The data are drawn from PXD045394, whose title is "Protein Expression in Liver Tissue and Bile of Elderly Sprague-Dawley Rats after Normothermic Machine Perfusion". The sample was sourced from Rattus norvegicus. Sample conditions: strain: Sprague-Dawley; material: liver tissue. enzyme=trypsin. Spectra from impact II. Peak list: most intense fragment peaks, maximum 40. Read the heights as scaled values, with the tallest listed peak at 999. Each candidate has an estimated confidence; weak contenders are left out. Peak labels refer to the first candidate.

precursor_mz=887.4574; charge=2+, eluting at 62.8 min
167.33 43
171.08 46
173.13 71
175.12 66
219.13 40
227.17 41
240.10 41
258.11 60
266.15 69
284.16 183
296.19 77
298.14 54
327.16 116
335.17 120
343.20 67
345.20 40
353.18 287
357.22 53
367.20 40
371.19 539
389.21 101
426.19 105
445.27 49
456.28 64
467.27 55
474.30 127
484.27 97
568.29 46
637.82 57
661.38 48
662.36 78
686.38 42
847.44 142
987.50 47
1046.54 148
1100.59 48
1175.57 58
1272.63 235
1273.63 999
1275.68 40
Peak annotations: b(4)-H2O (371.19), y(11) (1272.63), b(3)-H2O (284.16), y(9) (1046.54), y(7) (847.44), b(4) (389.21), b(5)-H2O (484.27), a(2) (173.13), y(1) (175.12), y(10) (1175.57), int. PEA (298.14)
Likeliest peptide: LSTSIPEAQWQSSLAR (high, 90%)
PTMs: none; Chemical formula: C77H124N22O26; Backbone bonds with an ion: 6 of 15; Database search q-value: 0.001; Specificity: one end was not made by the enzyme; Residues whose order the peaks leave open: L1-S4, A8-Q9, W10-A15